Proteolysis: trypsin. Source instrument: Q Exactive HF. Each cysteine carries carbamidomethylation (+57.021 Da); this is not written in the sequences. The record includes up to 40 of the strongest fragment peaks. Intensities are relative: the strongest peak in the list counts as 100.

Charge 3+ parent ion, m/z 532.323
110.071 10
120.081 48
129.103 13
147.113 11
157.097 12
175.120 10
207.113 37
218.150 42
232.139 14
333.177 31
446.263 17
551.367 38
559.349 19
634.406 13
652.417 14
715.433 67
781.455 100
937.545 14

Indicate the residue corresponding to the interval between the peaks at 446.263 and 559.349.
Observed difference: 113.086. Matching residue: leucine or isoleucine (L/I). Residue mass: 113.084.

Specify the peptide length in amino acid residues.
15 residues long.

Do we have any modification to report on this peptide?
No, there is none to report.

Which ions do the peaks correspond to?
147.11 y1
218.15 y2
333.18 y3
446.26 y4
559.35 y5
715.43 y7
551.37 b5
652.42 b6
781.46 b7
937.55 b9
129.10 y1-18
634.41 b6-18
157.10 int. VG

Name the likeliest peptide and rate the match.
* LRAPLTEVGVLLDAK, 0.99

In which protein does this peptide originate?
ABC transporter ATP-binding protein (NMQ05_13590, A0ACD4B3V4, Microbacterium maritypicum), residues 68 to 82; it is shared, with other genes numbering 1.

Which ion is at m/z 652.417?
For m/z 652.417, the assignment is b6: the first 6 residues (LRAPLT), charge 1+.

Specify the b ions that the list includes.
b5, b6, b7 and b9.